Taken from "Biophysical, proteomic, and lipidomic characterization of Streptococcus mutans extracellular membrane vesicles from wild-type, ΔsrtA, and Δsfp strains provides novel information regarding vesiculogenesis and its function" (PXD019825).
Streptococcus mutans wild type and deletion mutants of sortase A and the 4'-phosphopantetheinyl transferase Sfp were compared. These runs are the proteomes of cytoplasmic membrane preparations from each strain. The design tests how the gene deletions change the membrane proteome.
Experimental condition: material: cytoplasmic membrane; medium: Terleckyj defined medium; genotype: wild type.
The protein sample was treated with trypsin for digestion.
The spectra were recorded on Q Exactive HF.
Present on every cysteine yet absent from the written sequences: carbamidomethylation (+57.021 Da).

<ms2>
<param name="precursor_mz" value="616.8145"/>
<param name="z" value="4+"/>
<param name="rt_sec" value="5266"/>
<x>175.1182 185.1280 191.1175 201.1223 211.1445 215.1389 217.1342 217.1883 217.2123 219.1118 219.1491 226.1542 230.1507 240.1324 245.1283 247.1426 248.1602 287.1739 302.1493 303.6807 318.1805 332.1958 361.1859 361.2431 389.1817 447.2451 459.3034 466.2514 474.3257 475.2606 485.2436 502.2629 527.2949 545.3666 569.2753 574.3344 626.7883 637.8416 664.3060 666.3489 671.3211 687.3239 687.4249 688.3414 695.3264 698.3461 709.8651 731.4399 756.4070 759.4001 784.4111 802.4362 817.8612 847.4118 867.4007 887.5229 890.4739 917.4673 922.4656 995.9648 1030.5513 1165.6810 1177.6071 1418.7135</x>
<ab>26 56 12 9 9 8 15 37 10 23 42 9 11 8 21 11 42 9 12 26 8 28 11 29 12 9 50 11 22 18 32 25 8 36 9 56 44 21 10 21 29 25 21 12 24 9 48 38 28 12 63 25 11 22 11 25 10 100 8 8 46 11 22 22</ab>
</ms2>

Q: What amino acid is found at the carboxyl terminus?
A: K, lysine.

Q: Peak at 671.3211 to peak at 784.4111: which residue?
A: The distance between the peaks is 113.0900, which fits the residue mass of leucine or isoleucine (L/I), 113.0841.

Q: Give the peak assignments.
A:
248.16	y2 +TK
361.24	y3 +L
474.33	y4 +I
545.37	y5 +A
731.44	y6 +W
887.52	y8 +GV
485.24	b4
671.32	b5 +W
784.41	b6 +I
569.28	b9++ +HTN[Deamidated]
626.79	b10++ +D
695.33	b11++ +H
817.86	b14++ +STG
867.40	b15++ +V
995.96	b17++ +WA
664.31	b17+++
230.15	y2-H2O

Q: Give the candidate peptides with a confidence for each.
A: NVRDWIHTN[Deamidated]DHSTGVWAILTK
Match confidence: 0.90

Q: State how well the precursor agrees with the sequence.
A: The theoretical value, m/z 616.8147, yields a relative error of -0.2 ppm.